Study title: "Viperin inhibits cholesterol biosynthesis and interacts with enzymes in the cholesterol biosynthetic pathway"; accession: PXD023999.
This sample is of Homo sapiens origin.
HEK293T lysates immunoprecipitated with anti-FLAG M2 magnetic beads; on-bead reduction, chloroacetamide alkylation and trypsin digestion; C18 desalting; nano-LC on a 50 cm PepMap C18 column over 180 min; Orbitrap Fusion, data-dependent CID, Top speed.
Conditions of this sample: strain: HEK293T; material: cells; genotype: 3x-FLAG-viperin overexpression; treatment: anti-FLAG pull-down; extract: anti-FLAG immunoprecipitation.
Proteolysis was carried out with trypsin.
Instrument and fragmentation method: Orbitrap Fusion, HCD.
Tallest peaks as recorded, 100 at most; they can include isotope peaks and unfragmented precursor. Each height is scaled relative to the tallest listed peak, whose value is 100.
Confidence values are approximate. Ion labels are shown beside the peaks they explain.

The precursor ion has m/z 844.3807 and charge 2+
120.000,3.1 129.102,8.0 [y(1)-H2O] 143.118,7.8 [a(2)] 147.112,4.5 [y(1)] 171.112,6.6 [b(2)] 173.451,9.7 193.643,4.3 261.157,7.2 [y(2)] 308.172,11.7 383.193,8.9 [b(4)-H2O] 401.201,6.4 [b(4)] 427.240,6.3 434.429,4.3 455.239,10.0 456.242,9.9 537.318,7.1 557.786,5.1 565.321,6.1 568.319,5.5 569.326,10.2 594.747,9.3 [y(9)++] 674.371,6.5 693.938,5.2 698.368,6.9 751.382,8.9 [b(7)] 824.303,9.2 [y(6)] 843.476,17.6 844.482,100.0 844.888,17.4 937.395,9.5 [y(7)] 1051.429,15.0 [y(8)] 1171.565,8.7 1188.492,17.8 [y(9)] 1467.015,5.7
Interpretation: AVETVHNLC[+57.0215]C[+57.0215]NENK
Match confidence: 99%
Formula: C67H110N22O25S2; Monoisotopic mass: 1686.7454 Da; Order not shown by the fragments: A1-V2, E3-T4, C9-E12